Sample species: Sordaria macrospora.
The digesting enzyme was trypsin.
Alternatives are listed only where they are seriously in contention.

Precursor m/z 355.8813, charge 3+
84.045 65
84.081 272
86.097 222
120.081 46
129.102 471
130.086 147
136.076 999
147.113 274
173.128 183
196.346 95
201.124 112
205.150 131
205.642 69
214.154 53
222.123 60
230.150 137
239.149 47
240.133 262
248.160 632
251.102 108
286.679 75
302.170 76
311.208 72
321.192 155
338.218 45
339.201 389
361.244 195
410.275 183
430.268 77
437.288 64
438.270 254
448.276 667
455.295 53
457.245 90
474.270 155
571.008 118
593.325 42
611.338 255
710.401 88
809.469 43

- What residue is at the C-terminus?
  Lysine, K.

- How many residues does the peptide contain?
  9 residues in total.

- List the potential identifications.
  QKVVYSLTK 99%

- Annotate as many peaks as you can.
  136.076 is immonium Y; 448.276 is y4+; 248.160 is y2+; 129.102 is y1-H2O+; 339.201 is b3-NH3+; 147.113 is y1+; 84.081 is immonium K-NH3; 240.133 is b2-NH3+; 611.338 is y5+; 438.270 is b4-NH3+; 86.097 is immonium L/I; 361.244 is y3+; 173.128 is int. SL-CO; 130.086 is y1-NH3+; 230.150 is y2-H2O+; 201.124 is int. SL; 251.102 is int. YS; 710.401 is y6+; 430.268 is y4-H2O+; 302.170 is int. SLT; 84.045 is immonium Q-NH3; 437.288 is b4-H2O+; 455.295 is b4+; 239.149 is b2-H2O+; 120.081 is b2-H2O++; 338.218 is b3-H2O+; 809.469 is y7+; 593.325 is y5-H2O+

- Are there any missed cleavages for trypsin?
  Yes, 1: after K2.